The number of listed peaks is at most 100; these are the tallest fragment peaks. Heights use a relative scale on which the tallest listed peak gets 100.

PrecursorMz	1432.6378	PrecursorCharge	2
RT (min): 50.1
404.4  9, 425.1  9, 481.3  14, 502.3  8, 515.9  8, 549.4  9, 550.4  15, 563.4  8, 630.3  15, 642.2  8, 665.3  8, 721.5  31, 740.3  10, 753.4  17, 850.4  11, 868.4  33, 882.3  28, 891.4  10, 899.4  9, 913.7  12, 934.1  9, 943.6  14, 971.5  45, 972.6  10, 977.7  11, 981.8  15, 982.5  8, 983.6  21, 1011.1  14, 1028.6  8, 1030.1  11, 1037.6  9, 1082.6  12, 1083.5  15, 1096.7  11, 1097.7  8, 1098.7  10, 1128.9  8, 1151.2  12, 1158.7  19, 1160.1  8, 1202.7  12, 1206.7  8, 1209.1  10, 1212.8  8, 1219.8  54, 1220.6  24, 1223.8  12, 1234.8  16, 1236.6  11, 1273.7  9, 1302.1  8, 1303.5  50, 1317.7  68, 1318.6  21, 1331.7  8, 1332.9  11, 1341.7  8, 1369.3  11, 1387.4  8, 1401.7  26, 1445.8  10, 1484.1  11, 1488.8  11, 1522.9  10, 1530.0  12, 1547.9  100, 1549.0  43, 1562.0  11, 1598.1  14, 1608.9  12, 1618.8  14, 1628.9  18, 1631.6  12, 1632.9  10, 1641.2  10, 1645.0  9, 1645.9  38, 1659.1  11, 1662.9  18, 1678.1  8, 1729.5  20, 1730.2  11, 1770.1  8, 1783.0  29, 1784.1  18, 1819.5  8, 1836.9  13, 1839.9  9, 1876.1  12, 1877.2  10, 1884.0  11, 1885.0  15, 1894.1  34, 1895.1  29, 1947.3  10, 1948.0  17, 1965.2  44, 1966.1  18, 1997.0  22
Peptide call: TC[Carbamidomethyl]VADESHAGC[Carbamidomethyl]EKSLHTLFGDELC[Carbamidomethyl]K
Confidence: 0.99
Modified residues: carbamidomethylation on C2, carbamidomethylation on C11 and carbamidomethylation on C24 | Formula: C118H186N34O43S3 | Calculated mass: 2863.2575 Da | Mass error: +1.2 ppm | Bonds covered: 12 of 24 | Taxon: Bos taurus | Order not fixed by the main ion series: T1-H8, C11-E12, G20-D21, E22-K25
Peak identities:
* 404.4 = a(4)
* 549.4 = y(4)
* 721.5 = y(6)
* 868.4 = y(7)
* 943.6 = a(9)
* 971.5 = b(9)
* 972.6 = b(9) 13C
* 981.8 = y(8)
* 1028.6 = b(10)
* 1082.6 = y(9)
* 1158.7 = b(21)++
* 1202.7 = y(10)-NH3
* 1219.8 = y(10)
* 1220.6 = y(10) 13C
* 1317.7 = b(12)
* 1318.6 = b(12) 13C
* 1332.9 = y(11)
* 1445.8 = b(13)
* 1530.0 = y(13)-H2O
* 1547.9 = y(13)
* 1549.0 = y(13) 13C
* 1628.9 = b(15)-NH3
* 1645.9 = b(15)
* 1783.0 = b(16)
* 1784.1 = b(16) 13C
* 1884.0 = b(17)
* 1885.0 = b(17) 13C
* 1894.1 = y(16)
* 1895.1 = y(16) 13C
* 1965.2 = y(17)
* 1966.1 = y(17) 13C
* 1997.0 = b(18)

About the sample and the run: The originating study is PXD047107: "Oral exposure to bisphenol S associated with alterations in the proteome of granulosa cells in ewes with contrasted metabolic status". This sample is of Ovis aries origin. Proteolysis: trypsin. Acquisition instrument: LTQ Orbitrap Velos. Expect fragment mass errors of up to 0.5 m/z.